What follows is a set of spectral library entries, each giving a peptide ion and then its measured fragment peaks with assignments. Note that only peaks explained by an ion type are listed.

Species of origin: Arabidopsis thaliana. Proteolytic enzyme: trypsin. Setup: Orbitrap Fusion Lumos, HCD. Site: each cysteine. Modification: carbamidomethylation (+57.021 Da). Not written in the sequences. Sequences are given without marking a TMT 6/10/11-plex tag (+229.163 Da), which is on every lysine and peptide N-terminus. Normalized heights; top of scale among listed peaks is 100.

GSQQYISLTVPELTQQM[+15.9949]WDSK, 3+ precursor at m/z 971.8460
-----
{136.076, 45} (imm Y)
{227.103, 27} (internal PE)
{230.170, 51} (intact tag)
{376.277, 40} (y1)
{463.309, 51} (y2)
{502.284, 16} (b3)
{578.336, 23} (y3)
{630.342, 78} (b4)
{764.415, 40} (y4)
{793.406, 100} (b5)
{804.410, 12} (y11^2+)
{847.455, 23} (y5-CH4SO)
{906.491, 46} (b6)
{911.452, 12} (y5)
{975.511, 37} (b7-H2O)
{993.523, 31} (b7)
{1088.595, 12} (b8-H2O)
{1106.605, 13} (b8)
{1189.644, 46} (b9-H2O)
{1204.616, 13} (y8-CH4SO)
{1207.653, 37} (b9)
{1288.712, 16} (b10-H2O)
{1543.795, 27} (y11-CH4SO)
-----
Reliability: confident, 99%

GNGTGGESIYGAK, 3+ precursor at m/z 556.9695
-----
{136.076, 38} (imm Y)
{221.093, 6} (internal YG)
{230.171, 45} (intact tag)
{376.277, 40} (y1)
{447.314, 26} (y2)
{504.336, 100} (y3)
{559.306, 21} (b4)
{616.328, 15} (b5)
{667.400, 74} (y4)
{673.348, 22} (b6)
{774.397, 8} (a7)
{802.392, 36} (b7)
{861.431, 8} (a8)
{871.413, 49} (b8-H2O)
{889.425, 60} (b8)
{974.511, 10} (a9)
{1002.507, 15} (b9)
-----
Reliability: confident, 99%

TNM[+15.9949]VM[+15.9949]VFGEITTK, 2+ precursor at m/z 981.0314
-----
{230.170, 29} (intact tag)
{331.218, 8} (b1)
{376.276, 23} (y1)
{417.266, 11} (a2)
{445.261, 8} (b2)
{477.323, 10} (y2)
{528.300, 7} (b3-CH4SO)
{578.371, 13} (y3)
{627.366, 12} (b4-CH4SO)
{691.456, 10} (y4)
{774.404, 8} (b5-CH4SO)
{873.476, 7} (b6-CH4SO)
{877.521, 19} (y6)
{949.030, 100} (precursor-CH4SO^2+)
{972.513, 6} (precursor-NH3^2+)
{1024.586, 20} (y7)
{1123.657, 9} (y8)
{1206.696, 10} (y9-CH4SO)
-----
Reliability: confident, 99%